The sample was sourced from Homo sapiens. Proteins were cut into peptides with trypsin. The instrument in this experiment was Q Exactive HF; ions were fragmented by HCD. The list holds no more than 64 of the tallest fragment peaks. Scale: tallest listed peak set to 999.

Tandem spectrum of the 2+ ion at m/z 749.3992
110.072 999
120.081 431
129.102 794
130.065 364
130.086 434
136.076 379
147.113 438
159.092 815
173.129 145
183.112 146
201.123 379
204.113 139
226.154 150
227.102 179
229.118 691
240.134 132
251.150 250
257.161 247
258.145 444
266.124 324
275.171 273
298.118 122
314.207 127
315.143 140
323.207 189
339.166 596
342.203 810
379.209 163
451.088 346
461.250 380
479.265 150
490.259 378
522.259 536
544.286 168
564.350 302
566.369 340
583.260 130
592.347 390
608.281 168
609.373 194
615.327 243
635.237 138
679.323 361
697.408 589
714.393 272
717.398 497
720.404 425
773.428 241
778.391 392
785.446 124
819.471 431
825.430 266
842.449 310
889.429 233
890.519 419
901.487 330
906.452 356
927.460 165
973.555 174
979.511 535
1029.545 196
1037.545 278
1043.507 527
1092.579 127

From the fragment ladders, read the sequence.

Precursor: m/z 749.3992; charge: 2+; neutral mass: 1496.784 Da.

Take water plus a proton (19.018) as the start and read the y series from the C-terminus:
y1 147.113: +128.095 = K
y2 275.171: +128.058 = Q
y3 461.250: +186.079 = W
y4 608.281: +147.031 = M(+15.99)
y5 679.323: +71.042 = A
y6 778.391: +99.068 = V
y7 906.452: +128.061 = Q
y8 1043.507: +137.055 = H
MH+ minus the last y ion: 454.28 = residues not identified by this step

b-ion ladder, read starting at the N-terminus, from a single proton (1.007):
b2 229.118: +228.111 = a gap that could be D + L/I, or E + V, or M + P
b3 342.203: +113.085 = L/I
b5 592.347: +250.144 = a gap that could be H + L/I
b6 720.404: +128.057 = Q
b7 819.471: +99.067 = V
b9 1037.545: +218.074 = a gap that could be A + M(+15.99), or M + S
Step from the final b ion to the whole peptide (MH+ - H2O): 442.24 = residues not identified by this step

b 342.203 plus y 1043.507 differs from the neutral mass plus two protons by 113.09 = L/I

Sequence with mass gaps: {228.111}LLHQVAM[+15.9949]WQK. Mass does not tell L from I, so L stands for either.

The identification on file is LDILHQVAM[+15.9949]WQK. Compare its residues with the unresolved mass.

The gap of 228.111 is LD, calculated 228.111.
Whole peptide: calculated 1496.781 Da, measured 1496.784.

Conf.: 0.99
Fragment matches: imm H at 110.072, y1-H2O at 129.102, y1-NH3 at 130.086, y1 at 147.113, imm W at 159.092, a2 at 201.123, b2 at 229.118, LH internal at 251.150, y2-H2O at 257.161, y2-NH3 at 258.145, HQ internal at 266.124, y2 at 275.171, a3 at 314.207, WQ internal at 315.143, b3 at 342.203, LHQ internal at 379.209, y3 at 461.250, DILH internal at 479.265, y8-CH4SO(2+) at 490.259, y8(2+) at 522.259, y4-CH4SO at 544.286, a5 at 564.350, b5 at 592.347, y4 at 608.281, y5-CH4SO at 615.327, y5 at 679.323, y6-CH4SO at 714.393, parent-CH4SO(2+) at 717.398, b6 at 720.404, y6 at 778.391, b7 at 819.471, y7-CH4SO at 842.449, y7-NH3 at 889.429, y7 at 906.452, y8-CH4SO at 979.511, b9 at 1037.545, y8 at 1043.507